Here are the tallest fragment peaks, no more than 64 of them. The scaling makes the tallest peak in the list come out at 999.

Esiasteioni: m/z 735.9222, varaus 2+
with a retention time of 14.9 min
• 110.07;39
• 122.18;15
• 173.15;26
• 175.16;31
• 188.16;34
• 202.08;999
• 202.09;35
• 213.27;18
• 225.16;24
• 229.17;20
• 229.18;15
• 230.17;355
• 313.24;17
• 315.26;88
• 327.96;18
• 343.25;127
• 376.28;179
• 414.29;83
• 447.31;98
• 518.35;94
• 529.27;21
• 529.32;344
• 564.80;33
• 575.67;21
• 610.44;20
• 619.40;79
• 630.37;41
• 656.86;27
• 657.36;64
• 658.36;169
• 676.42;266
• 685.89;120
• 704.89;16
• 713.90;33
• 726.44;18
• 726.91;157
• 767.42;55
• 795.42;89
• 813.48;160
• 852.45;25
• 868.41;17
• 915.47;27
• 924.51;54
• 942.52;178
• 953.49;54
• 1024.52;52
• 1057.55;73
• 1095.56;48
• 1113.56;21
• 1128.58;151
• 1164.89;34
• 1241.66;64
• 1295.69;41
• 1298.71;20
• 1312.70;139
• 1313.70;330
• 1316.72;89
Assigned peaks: y1 +K[+229.1629] (376.28), y2 +A (447.31), y3 +A (518.35), y4 +T (619.40), y5 +G (676.42), y6 +H (813.48), y7 +E (942.52), y8 +D (1057.55), y9 +A (1128.58), y9^2 (564.80), b1 +[+229.1629]-I (343.25), b2 +A (414.29), b3 +D (529.32), b4 +E (658.36), b5 +H (795.42), b6 +G (852.45), b7 +T (953.49), b8 +A (1024.52), b9 +A (1095.56), y7-H2O (924.51), a1 (315.26), a4 (630.37), a5 (767.42), parent-H2O^2 (726.91), immonium H (110.07), tag ion (230.17)
Suggested sequence: [+229.1629]-IADEHGTAAK[+229.1629]
Probability correct: 99%
Modified residues: a TMT 6/10/11-plex tag on the N-terminus and a TMT 6/10/11-plex tag on K10
Elemental formula: C58[13C]8H109N15[15N]2O20
Theoretical neutral mass: 1469.8244 Da
Precursor error: +3.7 ppm
Matched intensity: 57%
Cleavages seen: 9 of 9
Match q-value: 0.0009
Source protein: Sigma-54-dependent Fis family transcriptional regulator (EU348_21545, A0A411DTI8)
Position in protein: 337-346
Measured neutral mass: 1469.830 Da
Specificity: one end was not made by the enzyme
Stretches of unproven order: none

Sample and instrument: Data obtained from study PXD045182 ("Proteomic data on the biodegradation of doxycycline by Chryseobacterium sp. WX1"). organism=Chryseobacterium sp. P567. Experimental condition: strain: WX1; material: cells; time: 24 h; medium: doxycycline degradation medium. Enzymatic digestion was performed using trypsin. Run on Orbitrap Exploris 480, fragmented with HCD.